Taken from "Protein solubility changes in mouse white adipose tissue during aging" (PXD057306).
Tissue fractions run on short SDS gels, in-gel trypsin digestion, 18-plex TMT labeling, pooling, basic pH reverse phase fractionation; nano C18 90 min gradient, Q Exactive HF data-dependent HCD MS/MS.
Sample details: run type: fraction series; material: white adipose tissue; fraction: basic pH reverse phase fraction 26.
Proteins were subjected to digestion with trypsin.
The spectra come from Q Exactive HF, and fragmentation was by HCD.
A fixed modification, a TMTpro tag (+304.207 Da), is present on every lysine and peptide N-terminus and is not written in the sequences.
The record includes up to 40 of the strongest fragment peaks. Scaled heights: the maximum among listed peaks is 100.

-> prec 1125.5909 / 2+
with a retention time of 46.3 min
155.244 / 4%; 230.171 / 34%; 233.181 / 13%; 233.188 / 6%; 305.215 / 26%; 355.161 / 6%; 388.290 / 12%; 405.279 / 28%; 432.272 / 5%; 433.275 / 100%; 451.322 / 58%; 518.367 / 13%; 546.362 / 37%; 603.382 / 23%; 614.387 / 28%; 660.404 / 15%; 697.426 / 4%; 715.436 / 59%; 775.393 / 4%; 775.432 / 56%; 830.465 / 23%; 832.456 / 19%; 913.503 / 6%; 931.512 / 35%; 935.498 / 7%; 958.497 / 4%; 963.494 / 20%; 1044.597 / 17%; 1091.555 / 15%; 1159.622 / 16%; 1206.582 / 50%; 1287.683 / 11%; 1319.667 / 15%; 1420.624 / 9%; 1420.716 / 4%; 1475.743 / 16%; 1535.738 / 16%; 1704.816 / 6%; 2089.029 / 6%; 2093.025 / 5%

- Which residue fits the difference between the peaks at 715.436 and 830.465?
  Spacing 115.029 -> aspartate (D), residue mass 115.027.

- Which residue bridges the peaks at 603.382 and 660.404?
  The distance between the peaks is 57.022, which fits the residue mass of glycine (G), 57.021.

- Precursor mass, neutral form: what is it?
  Using (m/z − 1.00728) × 2, the mass is 2249.167 Da.

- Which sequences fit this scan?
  {"QIGGDGMQDITDTYK": "confident"}

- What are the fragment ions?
  305.215 [tag ion], 405.279 [a1], 433.275 [b1], 451.322 [y1], 518.367 [a2], 546.362 [b2], 603.382 [b3], 614.387 [y2], 660.404 [b4], 697.426 [y3-H2O], 715.436 [y3], 775.432 [b5], 830.465 [y4], 832.456 [b6], 913.503 [y5-H2O], 931.512 [y5], 935.498 [a7], 963.494 [b7], 1044.597 [y6], 1091.555 [b8], 1159.622 [y7], 1206.582 [b9], 1287.683 [y8], 1319.667 [b10], 1420.716 [b11], 1475.743 [y10], 1535.738 [b12], 1704.816 [y13]